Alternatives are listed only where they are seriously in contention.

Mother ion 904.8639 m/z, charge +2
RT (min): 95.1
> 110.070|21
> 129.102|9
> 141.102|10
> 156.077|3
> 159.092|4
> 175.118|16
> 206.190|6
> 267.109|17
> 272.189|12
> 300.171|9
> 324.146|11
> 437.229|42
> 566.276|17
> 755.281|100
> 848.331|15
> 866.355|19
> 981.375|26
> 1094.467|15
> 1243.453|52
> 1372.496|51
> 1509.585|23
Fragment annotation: 175.118 [y1]; 866.355 [y7]; 981.375 [y8]; 1094.467 [y9]; 1243.453 [y10]; 1372.496 [y11]; 1509.585 [y12]; 755.281 [y12++]; 848.331 [y13++]; 300.171 [b2]; 437.229 [b3]; 566.276 [b4]; 267.109 [int(HE)]; 324.146 [int(WH)]; 110.070 [Imm-H]; 159.092 [Imm-W]
Peptide matches: {"IWHEC(mmts)LDEQTPC(mmts)SR": "99%"}
Elemental formula: C74H113N21O24S4
Calculated monoisotopic mass: 1807.7150 Da
Explained intensity: 92%
Backbone bonds with an ion: 8 of 13
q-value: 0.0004
Protein match: Transthyretin-like family protein (HPBE_LOCUS7136, A0A183FJF0)

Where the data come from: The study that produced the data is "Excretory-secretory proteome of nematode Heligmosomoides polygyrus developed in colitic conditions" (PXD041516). The material is from Heligmosomoides polygyrus bakeri. Sample conditions: material: excretory-secretory products; time: L4 stage (6 days post infection). Protease: trypsin. Spectrometer: LTQ Orbitrap Elite.